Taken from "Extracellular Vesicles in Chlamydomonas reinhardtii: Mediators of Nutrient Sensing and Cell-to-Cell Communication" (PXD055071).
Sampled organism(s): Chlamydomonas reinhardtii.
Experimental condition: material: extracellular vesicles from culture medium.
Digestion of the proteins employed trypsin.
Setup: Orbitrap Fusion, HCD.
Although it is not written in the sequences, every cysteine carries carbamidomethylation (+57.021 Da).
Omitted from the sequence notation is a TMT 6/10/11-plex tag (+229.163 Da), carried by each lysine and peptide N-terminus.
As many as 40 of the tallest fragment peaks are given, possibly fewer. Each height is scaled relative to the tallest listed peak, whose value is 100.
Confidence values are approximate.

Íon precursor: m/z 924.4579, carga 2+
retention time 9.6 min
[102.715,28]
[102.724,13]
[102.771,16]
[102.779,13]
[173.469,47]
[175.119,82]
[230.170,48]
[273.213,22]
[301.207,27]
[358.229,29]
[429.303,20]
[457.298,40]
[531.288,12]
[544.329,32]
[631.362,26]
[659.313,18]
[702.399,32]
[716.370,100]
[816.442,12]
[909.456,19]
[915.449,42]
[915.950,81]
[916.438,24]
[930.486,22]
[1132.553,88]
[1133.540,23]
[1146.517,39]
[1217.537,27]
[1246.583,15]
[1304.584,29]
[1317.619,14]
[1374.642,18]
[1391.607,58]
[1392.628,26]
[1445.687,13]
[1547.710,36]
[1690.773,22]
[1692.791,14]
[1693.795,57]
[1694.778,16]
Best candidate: AGVSSAGGNSDNAGALDR [99%]
Formula: C70[13C]4H123N24[15N]O30; Precursor error: +2.2 ppm; Explained intensity: 74%; Bond coverage: 14 of 17; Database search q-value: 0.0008; Stretches of unproven order: S10-D11, L16-D17
Peak annotations: {"y7": 716.370, "b11": 1132.553, "y1": 175.119, "prec-NH3^2": 915.950, "y15": 1391.607, "intact tag": 230.170, "prec-H2O^2": 915.449, "b3": 457.298, "y12": 1146.517, "y17": 1547.710, "b4": 544.329, "b6": 702.399, "b2": 358.229, "y14": 1304.584, "y13": 1217.537, "b1": 301.207, "b5": 631.362, "a1": 273.213, "b9": 930.486, "a3": 429.303, "b14": 1374.642, "b12": 1246.583, "b13": 1317.619, "b15": 1445.687, "y5": 531.288, "b8": 816.442}